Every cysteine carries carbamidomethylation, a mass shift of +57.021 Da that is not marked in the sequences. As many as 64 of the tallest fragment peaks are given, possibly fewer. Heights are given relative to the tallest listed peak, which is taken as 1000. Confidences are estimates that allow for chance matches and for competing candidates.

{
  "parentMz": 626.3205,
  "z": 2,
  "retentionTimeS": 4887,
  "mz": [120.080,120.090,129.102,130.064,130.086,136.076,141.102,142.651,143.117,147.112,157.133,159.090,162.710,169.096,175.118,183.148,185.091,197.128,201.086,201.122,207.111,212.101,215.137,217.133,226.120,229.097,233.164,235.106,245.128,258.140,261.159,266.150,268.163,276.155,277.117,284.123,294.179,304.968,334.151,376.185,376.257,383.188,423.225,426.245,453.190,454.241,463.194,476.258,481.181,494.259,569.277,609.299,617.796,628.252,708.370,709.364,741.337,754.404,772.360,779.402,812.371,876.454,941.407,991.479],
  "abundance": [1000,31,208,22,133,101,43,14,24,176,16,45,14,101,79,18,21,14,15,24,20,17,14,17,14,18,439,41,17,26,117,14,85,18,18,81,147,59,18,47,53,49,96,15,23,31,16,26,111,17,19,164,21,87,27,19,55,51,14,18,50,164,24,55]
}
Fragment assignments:
- 147.11: y1 +K
- 276.16: y2 +E
- 423.23: y3 +F
- 609.30: y4 +W
- 708.37: y5 +V
- 779.40: y6 +A
- 876.45: y7 +P
- 991.48: y8 +D
- 261.16: b2 +FL
- 376.19: b3 +D
- 129.10: y1-18
- 130.09: y1-17
- 258.14: y2-18
- 233.16: a2
- 141.10: int. PA-28
- 169.10: int. PA
- 268.16: int. PAV
- 277.12: int. FE
- 284.12: int. DPA
- 334.15: int. WF
- 383.19: int. DPAV
- 454.24: int. PAVW
- 463.19: int. WFE
- 120.08: imm F
- 159.09: imm W
Potential peptides:
1. FLDPAVWFEK, probability 0.99
Elemental formula: C63H86N12O15; Calculated mass: 1250.6336 Da; Error: -5.7 ppm; Share of listed intensity explained: 70%; Backbone bonds with an ion: 8 of 9; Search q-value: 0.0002; From protein: Serine-protein kinase ATM (Atm, Q62388); Observed mass: 1250.626 Da; Order not fixed by the main ion series: F1-L2

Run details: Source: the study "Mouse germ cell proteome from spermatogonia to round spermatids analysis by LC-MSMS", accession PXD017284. The specimen is from Mus musculus. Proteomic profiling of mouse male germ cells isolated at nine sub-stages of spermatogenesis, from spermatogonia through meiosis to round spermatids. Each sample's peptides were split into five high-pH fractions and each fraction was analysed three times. Digestion of the proteins employed trypsin. MS instrument: Q Exactive HF | fragmentation: HCD.